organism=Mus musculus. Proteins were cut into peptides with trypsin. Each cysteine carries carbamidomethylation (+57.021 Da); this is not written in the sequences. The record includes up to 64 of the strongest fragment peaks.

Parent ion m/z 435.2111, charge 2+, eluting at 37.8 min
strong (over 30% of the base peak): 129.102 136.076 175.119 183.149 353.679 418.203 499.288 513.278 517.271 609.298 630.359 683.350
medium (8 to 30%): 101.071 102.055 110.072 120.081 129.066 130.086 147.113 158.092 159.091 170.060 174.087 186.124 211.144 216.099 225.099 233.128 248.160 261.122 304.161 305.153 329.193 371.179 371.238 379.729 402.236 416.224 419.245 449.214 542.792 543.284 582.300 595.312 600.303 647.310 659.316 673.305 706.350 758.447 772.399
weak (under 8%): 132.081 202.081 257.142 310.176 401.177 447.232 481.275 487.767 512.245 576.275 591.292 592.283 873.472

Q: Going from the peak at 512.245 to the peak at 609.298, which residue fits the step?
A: For a gap of 97.053, the match is proline (P), with residue mass 97.053.

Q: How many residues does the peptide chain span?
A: Residues: 7.

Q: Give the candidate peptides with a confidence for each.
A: YPPYSSR
Certainty: strong, 90%

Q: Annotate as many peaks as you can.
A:
609.298: y5
136.076: imm(Y)
175.119: y1
353.679: y6^2
233.128: a2
305.153: y5^2
158.092: y1-17
706.350: y6
261.122: b2
512.245: y4
591.292: y5-18

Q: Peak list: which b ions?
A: b2.